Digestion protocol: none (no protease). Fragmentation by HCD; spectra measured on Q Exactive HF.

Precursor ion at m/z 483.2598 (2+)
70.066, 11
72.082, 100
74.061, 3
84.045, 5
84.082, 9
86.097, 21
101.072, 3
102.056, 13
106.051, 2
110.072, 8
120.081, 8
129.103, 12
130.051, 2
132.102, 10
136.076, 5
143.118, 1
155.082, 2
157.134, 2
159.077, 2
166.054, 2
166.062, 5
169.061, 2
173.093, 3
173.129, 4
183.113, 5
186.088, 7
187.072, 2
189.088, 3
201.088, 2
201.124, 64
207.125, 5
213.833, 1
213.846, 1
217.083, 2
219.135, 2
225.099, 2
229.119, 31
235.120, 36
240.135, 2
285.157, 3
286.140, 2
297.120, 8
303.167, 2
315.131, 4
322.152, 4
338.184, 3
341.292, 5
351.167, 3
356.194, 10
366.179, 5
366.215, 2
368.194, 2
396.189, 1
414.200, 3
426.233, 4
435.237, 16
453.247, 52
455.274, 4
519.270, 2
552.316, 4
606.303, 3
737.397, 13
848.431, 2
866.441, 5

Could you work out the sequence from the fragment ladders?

A precursor at m/z 483.2598 with charge 2+ means a neutral mass of 964.505 Da.

The y-ion series, read from the C-terminus, with a start of 19.018 (water plus a proton):
y1 132.102: +113.084 = L/I
y2 219.135: +87.033 = S
y3 356.194: +137.059 = H
y4 453.247: +97.053 = P
y5 552.316: +99.069 = V
y7 737.397: +185.081 = a gap consistent with A + N, or G + Q
y8 866.441: +129.044 = E
Beyond the last y ion, up to the whole peptide (MH+): 99.07 = V

b series, read from the N-terminus, beginning at a proton (1.007):
b2 229.119: +228.112 = a gap consistent with D + L/I, or E + V, or M + P
b3 286.140: +57.021 = G
b4 414.200: +128.060 = Q

The peptide comes out as VEGQVPHSL, calculated mass 964.498 Da. Caveat: nothing in these steps tells L from I.

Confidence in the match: high, 99%
Fragment matches:
imm P: 70.066
imm V: 72.082
imm E-H2O: 84.045
imm L/I: 86.097
imm Q: 101.072
imm E: 102.056
imm H: 110.072
y1: 132.102
EG-CO internal: 159.077
EG-H2O internal: 169.061
GQ internal: 186.088
EG internal: 187.072
a2: 201.124
PH-CO internal: 207.125
y2: 219.135
HS internal: 225.099
b2: 229.119
PH internal: 235.120
GQV internal: 285.157
b3: 286.140
EGQ-H2O internal: 297.120
EGQ internal: 315.131
PHS internal: 322.152
y3-H2O: 338.184
y3: 356.194
b4-H2O: 396.189
b4: 414.200
y4-H2O: 435.237
y4: 453.247
y5: 552.316
y7: 737.397
y8-H2O: 848.431
y8: 866.441